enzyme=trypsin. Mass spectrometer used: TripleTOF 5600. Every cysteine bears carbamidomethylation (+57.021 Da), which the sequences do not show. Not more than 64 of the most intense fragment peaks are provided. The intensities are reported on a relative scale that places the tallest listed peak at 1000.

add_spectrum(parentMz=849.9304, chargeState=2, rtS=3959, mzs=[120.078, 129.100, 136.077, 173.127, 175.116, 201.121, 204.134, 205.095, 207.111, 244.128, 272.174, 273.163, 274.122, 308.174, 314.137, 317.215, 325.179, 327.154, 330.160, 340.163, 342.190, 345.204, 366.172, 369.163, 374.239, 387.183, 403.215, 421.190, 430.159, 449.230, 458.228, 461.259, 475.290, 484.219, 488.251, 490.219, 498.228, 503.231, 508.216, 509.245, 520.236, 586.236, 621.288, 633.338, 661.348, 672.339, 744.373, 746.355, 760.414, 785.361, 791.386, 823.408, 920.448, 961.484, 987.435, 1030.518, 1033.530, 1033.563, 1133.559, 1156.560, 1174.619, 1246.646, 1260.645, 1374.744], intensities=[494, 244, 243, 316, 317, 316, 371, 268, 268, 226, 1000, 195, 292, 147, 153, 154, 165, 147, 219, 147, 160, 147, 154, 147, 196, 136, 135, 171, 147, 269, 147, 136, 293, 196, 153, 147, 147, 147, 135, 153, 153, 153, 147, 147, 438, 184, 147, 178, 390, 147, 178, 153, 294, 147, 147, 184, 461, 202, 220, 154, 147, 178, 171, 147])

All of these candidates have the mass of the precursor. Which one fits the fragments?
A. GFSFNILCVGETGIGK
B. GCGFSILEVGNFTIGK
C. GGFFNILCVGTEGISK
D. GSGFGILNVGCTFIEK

GFSFNILCVGETGIGK, listed as A. Matched b and y ions per candidate: 10 for A, 2 for B, 0 for C and 0 for D.

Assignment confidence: very strong, 99%
Fragment ions: imm(F) at 120.078; y2 at 204.134; b2 at 205.095; b3-H2O at 274.122; y3 at 317.215; y4 at 374.239; int(VGET) at 387.183; b4-H2O at 421.190; y5 at 475.290; y7 at 661.348; y8 at 760.414; y9 at 920.448; y10 at 1033.530; y12 at 1260.645